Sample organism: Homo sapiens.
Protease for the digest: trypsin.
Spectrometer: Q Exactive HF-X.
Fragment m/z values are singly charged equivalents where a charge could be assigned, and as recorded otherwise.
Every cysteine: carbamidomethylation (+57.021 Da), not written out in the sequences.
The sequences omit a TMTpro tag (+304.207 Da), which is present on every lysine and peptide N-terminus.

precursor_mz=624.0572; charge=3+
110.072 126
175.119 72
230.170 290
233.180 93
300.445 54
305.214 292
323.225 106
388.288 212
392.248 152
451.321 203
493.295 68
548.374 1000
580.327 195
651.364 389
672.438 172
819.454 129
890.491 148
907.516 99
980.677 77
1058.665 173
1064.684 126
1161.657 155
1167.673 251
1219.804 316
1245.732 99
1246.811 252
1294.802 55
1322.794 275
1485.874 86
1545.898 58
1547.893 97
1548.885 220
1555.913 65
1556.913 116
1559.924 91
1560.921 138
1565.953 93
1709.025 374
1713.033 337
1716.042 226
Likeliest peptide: STSAPAAKPK (confidence 99%)
Modifications: only the fixed ones
Chemical formula: C65[13C]21H147N15[15N]6O23
Monoisotopic mass: 1869.1505 Da
Bond coverage: 8 of 9
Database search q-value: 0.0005
From protein: Histone H1.0 (H1-0, P07305)
Position in protein: 5-14
Organism: Homo sapiens
Observed mass: 1869.150 Da
Specificity: one end was not made by the enzyme
Stretches of unproven order: P5-A6
Fragment matches: 451.321 (y(1) +K), 548.374 (y(2) +P), 980.677 (y(3) +K), 1219.804 (y(6) +PAA), 392.248 (b(1) +S), 493.295 (b(2) +T), 580.327 (b(3) +S), 651.364 (b(4) +A), 819.454 (b(6) +PA), 890.491 (b(7) +A), 1322.794 (b(8) +K), 1294.802 (a(8)), 672.438 (int. PAAK), 305.214 (tag ion)